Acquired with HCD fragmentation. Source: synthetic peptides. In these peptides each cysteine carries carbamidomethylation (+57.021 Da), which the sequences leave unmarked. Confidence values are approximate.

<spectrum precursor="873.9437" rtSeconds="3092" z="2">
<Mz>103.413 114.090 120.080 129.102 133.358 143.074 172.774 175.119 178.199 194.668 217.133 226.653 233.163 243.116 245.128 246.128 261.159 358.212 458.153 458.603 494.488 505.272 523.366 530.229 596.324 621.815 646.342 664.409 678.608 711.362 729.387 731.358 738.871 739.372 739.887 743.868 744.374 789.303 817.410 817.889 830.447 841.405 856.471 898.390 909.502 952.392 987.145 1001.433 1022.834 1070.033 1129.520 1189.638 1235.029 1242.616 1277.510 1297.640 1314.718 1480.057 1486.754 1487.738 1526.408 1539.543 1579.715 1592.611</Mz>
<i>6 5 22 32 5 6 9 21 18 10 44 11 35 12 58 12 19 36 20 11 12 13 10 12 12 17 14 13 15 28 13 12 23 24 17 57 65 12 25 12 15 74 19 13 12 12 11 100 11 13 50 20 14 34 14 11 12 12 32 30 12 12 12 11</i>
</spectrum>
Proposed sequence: LFPFLKCPYQMFR (confidence 0.99)
PTMs: only the fixed ones | Formula: C85H123N19O17S2 | Calculated monoisotopic mass: 1745.8786 Da | Error: -3.3 ppm | Explained intensity: 45% | Bond coverage: 8 of 12 | Observed mass: 1745.873 Da | Order not fixed by the main ion series: P8-F12
Assignments:
120.080: imm F
175.119: y1
233.163: a2
261.159: b2
358.212: b3
505.272: b4
621.815: y9²⁺
646.342: int. PFLKC
743.868: y11²⁺
744.374: y11²⁺ M+1
817.410: y12²⁺
841.405: y6
1001.433: y7
1129.520: y8
1242.616: y9
1486.754: y11